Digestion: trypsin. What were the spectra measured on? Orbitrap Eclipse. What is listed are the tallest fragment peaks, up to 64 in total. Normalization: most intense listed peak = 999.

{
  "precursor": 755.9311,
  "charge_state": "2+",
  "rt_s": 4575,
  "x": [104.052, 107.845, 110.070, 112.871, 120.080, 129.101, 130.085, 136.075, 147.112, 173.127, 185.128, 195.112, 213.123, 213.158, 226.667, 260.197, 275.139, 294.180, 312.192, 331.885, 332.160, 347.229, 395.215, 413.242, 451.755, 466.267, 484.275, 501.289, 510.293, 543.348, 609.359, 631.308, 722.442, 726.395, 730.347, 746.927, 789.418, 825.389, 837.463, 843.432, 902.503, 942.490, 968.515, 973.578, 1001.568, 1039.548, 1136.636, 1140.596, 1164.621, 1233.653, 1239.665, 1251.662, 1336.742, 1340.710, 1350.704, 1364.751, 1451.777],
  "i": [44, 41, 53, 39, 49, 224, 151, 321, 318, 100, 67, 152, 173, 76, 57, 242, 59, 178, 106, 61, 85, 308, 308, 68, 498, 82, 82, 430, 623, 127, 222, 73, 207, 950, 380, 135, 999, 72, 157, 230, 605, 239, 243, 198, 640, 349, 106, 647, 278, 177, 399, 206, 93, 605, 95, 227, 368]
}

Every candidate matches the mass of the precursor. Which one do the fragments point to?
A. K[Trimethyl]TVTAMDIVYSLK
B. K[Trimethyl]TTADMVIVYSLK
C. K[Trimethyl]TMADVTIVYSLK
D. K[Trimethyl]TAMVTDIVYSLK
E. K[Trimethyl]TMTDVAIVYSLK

A fits best.

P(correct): 0.90
Ions assigned: b7 (789.42), y10 (1140.60), b9 (1001.57), y4 (510.29), b8 (902.50), y12 (1340.71), b8^2 (451.76), b9^2 (501.29), y11 (1239.67), y9 (1039.55), immonium Y (136.08), y1 (147.11), b7^2 (395.22), y3 (347.23), b10 (1164.62), y8 (968.52), y2 (260.20), b12 (1364.75), y1-H2O (129.10), y5 (609.36), y6 (722.44), b11 (1251.66), a9 (973.58), b11-H2O (1233.65), y7 (837.46), y1-NH3 (130.09), precursor-H2O^2 (746.93), b5 (543.35), a10 (1136.64), int. IV (213.16), immonium M (104.05)